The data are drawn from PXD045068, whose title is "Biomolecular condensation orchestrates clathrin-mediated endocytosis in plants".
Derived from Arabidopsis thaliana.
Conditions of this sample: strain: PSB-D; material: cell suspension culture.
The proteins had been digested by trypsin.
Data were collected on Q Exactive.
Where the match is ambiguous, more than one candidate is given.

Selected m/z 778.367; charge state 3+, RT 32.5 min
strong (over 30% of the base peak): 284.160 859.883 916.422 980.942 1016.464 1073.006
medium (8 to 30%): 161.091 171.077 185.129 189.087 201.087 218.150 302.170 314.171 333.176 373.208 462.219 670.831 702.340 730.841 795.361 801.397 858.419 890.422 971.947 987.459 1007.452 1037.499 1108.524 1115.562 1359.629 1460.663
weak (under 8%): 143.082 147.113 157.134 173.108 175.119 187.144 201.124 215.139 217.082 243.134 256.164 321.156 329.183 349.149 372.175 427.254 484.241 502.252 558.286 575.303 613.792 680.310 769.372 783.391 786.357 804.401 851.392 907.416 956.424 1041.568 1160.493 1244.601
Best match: STLAELEETDEKEGPEIEDAK, 0.99
PTMs: none; Theoretical neutral mass: 2332.0806 Da; Intensity explained: 86%
Matched peaks:
y1 147.113
internal-LA-CO 157.134
a2 161.091
b2-H2O 171.077
internal-LA 185.129
internal-TL-CO 187.144
b2 189.087
internal-AE 201.087
y2-NH3 201.124
internal-TL 215.139
internal-TD 217.082
y2 218.150
internal-EL 243.134
b3-H2O 284.160
b3 302.170
internal-LAE 314.171
y3 333.176
internal-ELE 372.175
b4 373.208
internal-LAEL 427.254
y4 462.219
b5-H2O 484.241
b5 502.252
y10^2 558.286
y5 575.303
y11-H2O^2 613.792
y12^2 680.310
y13^2 730.841
y7-H2O 783.391
y14-H2O^2 786.357
y14^2 795.361
y7 801.397
y8 858.419
y15^2 859.883
y16-H2O^2 907.416
y16^2 916.422
y17-H2O^2 971.947
y17^2 980.942
y9 987.459
y18-H2O^2 1007.452
y18^2 1016.464
y19^2 1073.006
y10 1115.562
y11 1244.601
y12 1359.629
y13 1460.663
Looks chimeric with: GSGFVAFSTPEEATR, 2+, precursor 778.37. Ions: y1 175.119, b4 349.149, y6 702.340, y8 890.422, y10 1108.524